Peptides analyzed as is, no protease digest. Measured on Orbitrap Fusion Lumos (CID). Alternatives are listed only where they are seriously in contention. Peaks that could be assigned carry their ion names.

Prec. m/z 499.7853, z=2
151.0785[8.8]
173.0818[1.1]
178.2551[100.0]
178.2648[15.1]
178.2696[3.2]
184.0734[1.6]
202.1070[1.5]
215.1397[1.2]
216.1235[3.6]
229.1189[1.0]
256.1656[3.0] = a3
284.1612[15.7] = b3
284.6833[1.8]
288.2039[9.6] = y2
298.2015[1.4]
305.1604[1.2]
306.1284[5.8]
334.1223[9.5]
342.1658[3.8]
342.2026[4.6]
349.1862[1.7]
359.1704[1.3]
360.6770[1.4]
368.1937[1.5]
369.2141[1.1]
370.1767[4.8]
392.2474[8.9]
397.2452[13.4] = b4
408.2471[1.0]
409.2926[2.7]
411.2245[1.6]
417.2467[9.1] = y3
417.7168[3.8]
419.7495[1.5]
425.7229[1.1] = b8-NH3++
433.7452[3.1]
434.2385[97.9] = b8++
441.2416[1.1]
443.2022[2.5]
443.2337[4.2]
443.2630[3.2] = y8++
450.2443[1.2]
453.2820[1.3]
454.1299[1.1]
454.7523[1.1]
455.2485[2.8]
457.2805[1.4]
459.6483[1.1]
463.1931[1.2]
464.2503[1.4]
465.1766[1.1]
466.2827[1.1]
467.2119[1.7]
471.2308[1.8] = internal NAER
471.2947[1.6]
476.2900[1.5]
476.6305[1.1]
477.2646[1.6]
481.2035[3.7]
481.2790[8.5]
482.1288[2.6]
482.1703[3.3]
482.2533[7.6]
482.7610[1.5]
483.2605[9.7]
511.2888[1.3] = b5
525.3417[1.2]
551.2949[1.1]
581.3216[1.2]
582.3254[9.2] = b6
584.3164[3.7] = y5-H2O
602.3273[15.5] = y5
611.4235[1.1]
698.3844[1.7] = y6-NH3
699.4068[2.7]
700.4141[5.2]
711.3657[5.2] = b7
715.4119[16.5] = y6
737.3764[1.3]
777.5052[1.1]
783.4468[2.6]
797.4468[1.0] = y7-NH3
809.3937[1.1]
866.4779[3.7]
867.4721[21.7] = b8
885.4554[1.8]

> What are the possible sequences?
(ac)-AAVLNAERL
Probability correct: 99%
Next best: nothing close

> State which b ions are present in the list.
b3, b4, b5, b6, b7 and b8.

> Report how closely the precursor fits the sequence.
Using the theoretical m/z of 499.7851, one obtains an error of +0.4 ppm.